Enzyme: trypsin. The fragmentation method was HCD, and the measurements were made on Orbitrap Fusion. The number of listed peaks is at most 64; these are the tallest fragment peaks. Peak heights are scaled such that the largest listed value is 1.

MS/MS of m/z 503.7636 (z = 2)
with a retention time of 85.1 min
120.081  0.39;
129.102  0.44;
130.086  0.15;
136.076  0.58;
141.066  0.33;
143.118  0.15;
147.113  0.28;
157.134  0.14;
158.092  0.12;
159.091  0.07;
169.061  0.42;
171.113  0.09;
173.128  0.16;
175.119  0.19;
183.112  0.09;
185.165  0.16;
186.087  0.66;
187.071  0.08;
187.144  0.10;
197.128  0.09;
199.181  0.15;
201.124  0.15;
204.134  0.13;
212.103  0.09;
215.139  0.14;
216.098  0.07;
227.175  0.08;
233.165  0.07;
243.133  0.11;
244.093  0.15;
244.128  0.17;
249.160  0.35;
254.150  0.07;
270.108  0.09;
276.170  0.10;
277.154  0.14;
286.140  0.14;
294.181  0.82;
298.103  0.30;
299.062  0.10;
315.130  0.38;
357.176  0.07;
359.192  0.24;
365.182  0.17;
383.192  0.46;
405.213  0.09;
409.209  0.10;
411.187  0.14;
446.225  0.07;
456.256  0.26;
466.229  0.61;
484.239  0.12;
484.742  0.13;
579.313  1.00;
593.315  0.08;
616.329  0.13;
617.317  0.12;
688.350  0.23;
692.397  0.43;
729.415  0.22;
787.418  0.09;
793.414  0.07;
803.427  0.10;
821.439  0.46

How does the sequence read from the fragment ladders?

The precursor at m/z 503.7636, charge 2+, has a neutral mass of 1005.513 Da.

Reading from the C-terminal end, the y series starts at water plus a proton (19.018):
y1 147.113: +128.095 = K
y2 294.181: +147.068 = F
y3 409.209: +115.028 = D
y4 466.229: +57.020 = G
y5 579.313: +113.084 = L/I
y6 692.397: +113.084 = L/I
y7 821.439: +129.042 = E
Beyond the last y ion, up to the whole peptide (MH+): 185.08 = a gap that may be A + N, or G + Q (this step gives no order)

b series, reading in from the N-terminus, initial value a proton (1.007):
b2 186.087: +185.080 = a gap that may be A + N, or G + Q (this step gives no order)
b3 315.130: +129.043 = E

Reading, N- to C-terminus: [185.080 Da]ELLGDFK (unresolved stretches are given as masses). Each L may be isoleucine.

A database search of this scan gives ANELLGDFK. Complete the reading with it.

- AN: calculated 185.080, observed 185.080
Whole peptide: calculated 1005.513 Da, measured 1005.513.

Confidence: 0.99
Assignments: {"120.081": "imm(F)", "129.102": "y1-H2O", "130.086": "y1-NH3", "143.118": "int. LG-CO", "147.113": "y1", "158.092": "a2", "169.061": "b2-NH3", "171.113": "int. LG", "186.087": "b2", "199.181": "int. LL-CO", "215.139": "int. EL-CO", "216.098": "int. NE-CO", "227.175": "int. LL", "243.133": "int. EL", "244.093": "int. NE", "276.170": "y2-H2O", "277.154": "y2-NH3", "286.140": "int. LGD", "294.181": "y2", "298.103": "b3-NH3", "315.130": "b3", "357.176": "int. NEL", "409.209": "y3", "411.187": "b4-NH3", "466.229": "y4", "579.313": "y5", "692.397": "y6", "803.427": "y7-H2O", "821.439": "y7"}